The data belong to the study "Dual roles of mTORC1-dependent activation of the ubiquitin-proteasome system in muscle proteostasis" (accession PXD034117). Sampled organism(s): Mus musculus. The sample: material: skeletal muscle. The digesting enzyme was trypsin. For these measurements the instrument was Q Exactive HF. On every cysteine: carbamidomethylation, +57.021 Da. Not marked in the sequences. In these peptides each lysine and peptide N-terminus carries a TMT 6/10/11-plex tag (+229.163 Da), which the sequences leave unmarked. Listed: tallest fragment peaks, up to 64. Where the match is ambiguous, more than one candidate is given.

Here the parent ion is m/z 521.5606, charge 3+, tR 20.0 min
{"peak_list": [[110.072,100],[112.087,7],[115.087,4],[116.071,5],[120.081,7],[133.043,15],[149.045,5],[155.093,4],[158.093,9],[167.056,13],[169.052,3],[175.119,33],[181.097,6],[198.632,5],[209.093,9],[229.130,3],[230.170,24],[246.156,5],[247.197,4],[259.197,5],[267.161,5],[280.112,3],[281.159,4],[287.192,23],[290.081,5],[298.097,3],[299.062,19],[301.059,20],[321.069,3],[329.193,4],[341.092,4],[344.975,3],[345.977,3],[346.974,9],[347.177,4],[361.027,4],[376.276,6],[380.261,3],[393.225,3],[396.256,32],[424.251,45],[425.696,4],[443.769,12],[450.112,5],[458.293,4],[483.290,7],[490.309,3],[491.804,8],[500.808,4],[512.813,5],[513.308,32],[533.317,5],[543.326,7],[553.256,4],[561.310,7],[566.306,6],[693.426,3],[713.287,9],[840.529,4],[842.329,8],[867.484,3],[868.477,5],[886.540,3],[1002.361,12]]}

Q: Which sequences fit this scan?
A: GHHCECCFAR - 0.99

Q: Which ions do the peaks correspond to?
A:
175.119  y1
246.156  y2
393.225  y3
553.256  y4
713.287  y5
842.329  y6
1002.361  y7
287.192  b1
424.251  b2
561.310  b3
281.159  b3++
425.696  b5++
158.093  y1-NH3
229.130  y2-NH3
259.197  a1
396.256  a2
533.317  a3
290.081  int CE
298.097  int HC
321.069  int CC
450.112  int CEC
110.072  immonium H
112.087  immonium R-NH3
120.081  immonium F
133.043  immonium C(cam)
230.170  whole tag

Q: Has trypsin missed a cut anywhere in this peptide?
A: Zero missed sites.

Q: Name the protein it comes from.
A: N-lysine methyltransferase SMYD2 (Smyd2, Q8R5A0), residues 49 to 58.

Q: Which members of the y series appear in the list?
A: y1, y2, y3, y4, y5, y6 and y7.

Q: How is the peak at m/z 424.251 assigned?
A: The peak at m/z 424.251 is b2: the first 2 residues (GH), charge 1+.